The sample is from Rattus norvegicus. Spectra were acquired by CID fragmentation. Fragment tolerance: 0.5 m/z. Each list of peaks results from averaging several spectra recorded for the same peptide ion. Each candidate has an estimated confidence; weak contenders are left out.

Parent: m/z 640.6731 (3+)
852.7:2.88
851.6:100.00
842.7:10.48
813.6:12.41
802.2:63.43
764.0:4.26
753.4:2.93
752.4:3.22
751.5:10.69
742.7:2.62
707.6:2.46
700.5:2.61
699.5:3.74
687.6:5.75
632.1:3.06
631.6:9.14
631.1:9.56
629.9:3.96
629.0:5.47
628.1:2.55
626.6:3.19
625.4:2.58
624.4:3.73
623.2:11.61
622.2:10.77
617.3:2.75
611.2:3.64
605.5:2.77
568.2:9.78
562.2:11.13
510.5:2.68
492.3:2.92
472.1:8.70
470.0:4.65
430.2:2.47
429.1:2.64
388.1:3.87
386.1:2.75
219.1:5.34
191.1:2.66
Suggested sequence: AFVTQDIQLYHNLVMK
Assignment confidence: 90%
Lower-ranked matches: -
Modified residues: none
Formula: C88H138N22O24S
Calculated monoisotopic mass: 1918.9975 Da
Order not shown by the fragments: A1-F2, D6-K16
Fragment matches: 851.6 y14²⁺, 802.2 y13²⁺, 562.2 y14-H2O³⁺, 751.5 y12²⁺, 842.7 y14-H2O²⁺, 568.2 y14³⁺, 687.6 y11²⁺, 219.1 b2, 191.1 a2